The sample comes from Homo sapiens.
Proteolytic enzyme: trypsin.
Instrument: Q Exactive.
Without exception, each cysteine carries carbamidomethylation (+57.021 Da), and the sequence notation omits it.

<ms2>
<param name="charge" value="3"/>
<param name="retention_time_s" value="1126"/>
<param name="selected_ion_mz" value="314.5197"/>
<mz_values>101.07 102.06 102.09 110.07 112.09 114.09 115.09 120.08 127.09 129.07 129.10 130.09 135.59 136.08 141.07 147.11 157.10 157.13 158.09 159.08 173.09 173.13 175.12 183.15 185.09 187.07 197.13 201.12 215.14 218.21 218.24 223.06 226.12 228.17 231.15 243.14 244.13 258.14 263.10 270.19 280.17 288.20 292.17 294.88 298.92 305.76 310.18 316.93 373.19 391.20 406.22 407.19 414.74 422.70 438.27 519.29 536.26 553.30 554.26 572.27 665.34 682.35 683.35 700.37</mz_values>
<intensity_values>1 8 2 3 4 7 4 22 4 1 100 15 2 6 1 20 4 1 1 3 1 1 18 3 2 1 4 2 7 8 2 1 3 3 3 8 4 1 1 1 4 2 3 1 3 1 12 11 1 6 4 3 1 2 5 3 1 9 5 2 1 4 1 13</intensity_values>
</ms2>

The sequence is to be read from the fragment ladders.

A neutral mass of 940.537 Da follows from the precursor at m/z 314.5197 with charge 3+.

Stepping through the y ions from the C-terminus, beginning from water plus a proton (19.018):
y1 147.11: +128.09 = K
y2 310.18: +163.07 = Y
y3 438.27: +128.09 = K
y4 553.30: +115.03 = D
y5 700.37: +147.07 = F
Spacing between the final y ion and MH+: 241.17 = a gap that may be K + L/I (this step gives no order)

So far the sequence reads (241.17 Da)FDKYK, with masses in place of the unread parts.

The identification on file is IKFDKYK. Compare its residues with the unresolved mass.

Gap 241.17 -> IK (241.179)
The whole peptide comes to 940.538 Da, against 940.537 measured.

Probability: 99%
Annotation: 120.08 F immonium | 129.10 y1-H2O | 130.09 y1-NH3 | 136.08 Y immonium | 147.11 y1 | 244.13 b4-NH3++ | 292.17 y2-H2O | 310.18 y2 | 391.20 internal KFD | 406.22 y6-NH3++ | 407.19 internal DKY | 414.74 y6++ | 438.27 y3 | 519.29 internal KFDK | 553.30 y4 | 682.35 y5-H2O | 683.35 y5-NH3 | 700.37 y5